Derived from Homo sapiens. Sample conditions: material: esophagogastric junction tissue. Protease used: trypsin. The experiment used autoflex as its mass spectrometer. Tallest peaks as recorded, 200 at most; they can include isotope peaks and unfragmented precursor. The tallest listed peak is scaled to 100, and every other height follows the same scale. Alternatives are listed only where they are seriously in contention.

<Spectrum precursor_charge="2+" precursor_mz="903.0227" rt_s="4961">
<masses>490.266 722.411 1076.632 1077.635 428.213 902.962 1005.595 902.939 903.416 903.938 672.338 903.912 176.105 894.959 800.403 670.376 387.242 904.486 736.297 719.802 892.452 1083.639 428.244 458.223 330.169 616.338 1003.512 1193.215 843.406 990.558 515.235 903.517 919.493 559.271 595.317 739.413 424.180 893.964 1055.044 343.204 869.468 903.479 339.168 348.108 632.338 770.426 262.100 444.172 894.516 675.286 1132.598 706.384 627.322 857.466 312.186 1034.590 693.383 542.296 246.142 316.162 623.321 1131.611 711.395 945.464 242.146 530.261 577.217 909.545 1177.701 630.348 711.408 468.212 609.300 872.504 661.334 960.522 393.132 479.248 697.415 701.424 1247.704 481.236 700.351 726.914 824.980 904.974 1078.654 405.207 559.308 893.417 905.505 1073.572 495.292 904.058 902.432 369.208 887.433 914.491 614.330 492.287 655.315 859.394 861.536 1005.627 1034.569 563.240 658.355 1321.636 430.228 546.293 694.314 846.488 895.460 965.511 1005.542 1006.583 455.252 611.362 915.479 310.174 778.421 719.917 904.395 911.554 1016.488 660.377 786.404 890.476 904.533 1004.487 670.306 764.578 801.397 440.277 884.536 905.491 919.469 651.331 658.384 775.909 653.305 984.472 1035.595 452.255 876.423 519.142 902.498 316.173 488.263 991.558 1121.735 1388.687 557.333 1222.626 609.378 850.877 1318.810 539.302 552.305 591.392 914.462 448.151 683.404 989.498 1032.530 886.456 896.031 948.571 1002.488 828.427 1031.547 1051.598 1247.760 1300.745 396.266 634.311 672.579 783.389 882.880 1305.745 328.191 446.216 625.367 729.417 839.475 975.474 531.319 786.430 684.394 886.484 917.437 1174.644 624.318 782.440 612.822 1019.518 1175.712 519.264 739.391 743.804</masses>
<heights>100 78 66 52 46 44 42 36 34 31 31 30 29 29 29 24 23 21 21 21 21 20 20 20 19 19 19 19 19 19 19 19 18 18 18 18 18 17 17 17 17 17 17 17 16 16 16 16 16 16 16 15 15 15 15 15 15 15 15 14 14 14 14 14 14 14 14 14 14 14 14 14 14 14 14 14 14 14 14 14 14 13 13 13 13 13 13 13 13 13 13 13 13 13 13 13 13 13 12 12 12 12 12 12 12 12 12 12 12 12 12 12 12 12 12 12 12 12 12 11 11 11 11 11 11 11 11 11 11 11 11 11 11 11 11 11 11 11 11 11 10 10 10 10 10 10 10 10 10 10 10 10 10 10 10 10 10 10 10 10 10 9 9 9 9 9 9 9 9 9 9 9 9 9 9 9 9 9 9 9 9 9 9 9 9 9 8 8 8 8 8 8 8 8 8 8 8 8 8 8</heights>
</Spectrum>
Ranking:
1) IATTTAAVAGLLGLELYK (weak, 55%)
2) none of these (weak, 45%)
Fragment matches: y_2 = 310.174, b_4-H2O = 369.208, y_4 = 552.305, b_6 = 559.308, b_7 = 630.348, b_8-H2O = 711.408, y_6 = 722.411, b_8 = 729.417, b_9-H2O = 782.440, y_17++ = 846.488, b_10 = 857.466, p-NH3++ = 894.516, y_8 = 948.571, y_9 = 1005.595, y_10 = 1076.632, y_10 iso1 = 1077.635, b_12 = 1083.639, y_11 = 1175.712, y_13-NH3 = 1300.745